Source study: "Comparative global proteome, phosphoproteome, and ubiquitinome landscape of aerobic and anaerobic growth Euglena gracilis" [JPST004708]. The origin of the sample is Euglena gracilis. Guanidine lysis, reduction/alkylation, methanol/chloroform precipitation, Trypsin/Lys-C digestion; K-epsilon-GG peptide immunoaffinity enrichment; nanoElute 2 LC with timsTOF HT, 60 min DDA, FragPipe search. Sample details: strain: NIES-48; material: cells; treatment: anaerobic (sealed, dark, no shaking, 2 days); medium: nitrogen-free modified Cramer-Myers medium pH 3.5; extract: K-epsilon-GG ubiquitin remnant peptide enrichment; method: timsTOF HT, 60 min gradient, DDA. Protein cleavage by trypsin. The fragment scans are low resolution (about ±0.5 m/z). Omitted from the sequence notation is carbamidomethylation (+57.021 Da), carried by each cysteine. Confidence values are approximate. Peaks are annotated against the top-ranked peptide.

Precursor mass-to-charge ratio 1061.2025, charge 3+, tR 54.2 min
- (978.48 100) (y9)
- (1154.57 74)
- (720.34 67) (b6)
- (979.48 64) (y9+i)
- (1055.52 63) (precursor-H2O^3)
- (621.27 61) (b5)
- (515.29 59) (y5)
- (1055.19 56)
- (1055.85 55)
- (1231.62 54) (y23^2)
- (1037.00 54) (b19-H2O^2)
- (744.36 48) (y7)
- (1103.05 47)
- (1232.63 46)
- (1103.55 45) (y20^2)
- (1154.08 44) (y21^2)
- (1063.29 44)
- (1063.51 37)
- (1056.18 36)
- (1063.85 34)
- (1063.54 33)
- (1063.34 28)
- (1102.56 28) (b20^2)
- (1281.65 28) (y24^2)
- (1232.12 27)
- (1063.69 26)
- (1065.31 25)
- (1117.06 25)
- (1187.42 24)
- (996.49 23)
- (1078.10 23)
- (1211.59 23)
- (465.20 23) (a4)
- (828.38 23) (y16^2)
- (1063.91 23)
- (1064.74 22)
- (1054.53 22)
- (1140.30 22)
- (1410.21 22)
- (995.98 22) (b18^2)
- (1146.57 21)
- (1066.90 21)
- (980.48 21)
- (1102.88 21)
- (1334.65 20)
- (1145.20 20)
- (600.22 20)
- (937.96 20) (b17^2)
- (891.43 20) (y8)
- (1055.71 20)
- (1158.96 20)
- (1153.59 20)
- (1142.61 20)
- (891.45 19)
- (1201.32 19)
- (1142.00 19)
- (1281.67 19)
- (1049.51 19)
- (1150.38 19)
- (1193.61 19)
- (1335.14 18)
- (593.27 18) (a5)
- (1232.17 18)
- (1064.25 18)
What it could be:
  YSIEQVGVTVRFFGGSFDTLSFNDPATVK | 0.90
Modifications: none
Formula: C146H217N35O45
Monoisotopic mass: 3180.5768 Da
Error: +2.8 ppm
Intensity explained: 41%
Bond coverage: 11 of 28
Protein match: Photosystem II CP47 reaction center protein (psbB, P14813)
Position in protein: 390-418
Order taken from the database: Y1-Q5, G7-V8, V10-F13, G14-F17, T19-L20, N23-D24, P25-K29